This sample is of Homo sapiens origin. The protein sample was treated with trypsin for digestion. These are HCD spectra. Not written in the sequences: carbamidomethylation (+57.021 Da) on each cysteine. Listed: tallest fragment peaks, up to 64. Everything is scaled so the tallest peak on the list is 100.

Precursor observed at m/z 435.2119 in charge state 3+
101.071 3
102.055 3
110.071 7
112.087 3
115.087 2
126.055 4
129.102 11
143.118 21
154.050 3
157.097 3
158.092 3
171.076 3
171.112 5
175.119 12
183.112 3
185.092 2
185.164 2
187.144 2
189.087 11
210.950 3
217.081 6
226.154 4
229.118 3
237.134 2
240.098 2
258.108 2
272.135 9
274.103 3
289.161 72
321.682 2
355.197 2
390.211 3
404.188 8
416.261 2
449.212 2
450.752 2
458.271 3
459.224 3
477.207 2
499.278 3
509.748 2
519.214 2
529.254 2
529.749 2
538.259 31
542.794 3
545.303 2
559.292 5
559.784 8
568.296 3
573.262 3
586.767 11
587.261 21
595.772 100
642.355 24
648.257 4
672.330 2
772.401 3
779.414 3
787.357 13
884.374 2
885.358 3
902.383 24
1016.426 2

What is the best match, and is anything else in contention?
LN(+0.98)GTLREDDNR (0.99)

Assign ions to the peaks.
102.055 (immonium E), 112.087 (immonium R-NH3), 158.092 (y1-NH3), 175.119 (y1), 229.118 (b2), 272.135 (y2-NH3), 274.103 (int N(+0.98)GT), 289.161 (y2), 404.188 (y3), 459.224 (y7++), 509.748 (y8++), 519.214 (y4), 529.254 (y9-H2O++), 529.749 (y9-NH3++), 538.259 (y9++), 586.767 (y10-H2O++), 587.261 (y10-NH3++), 595.772 (y10++), 648.257 (y5)

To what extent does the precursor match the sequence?
m/z calculated: 435.2127. Resulting error: -1.9 ppm.

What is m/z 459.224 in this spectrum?
m/z 459.224 is labelled y7++, which refers to the last 7 residues (LREDDNR), charge 2+.

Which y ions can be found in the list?
y1, y2, y3, y4, y5, y7, y8, y9 and y10.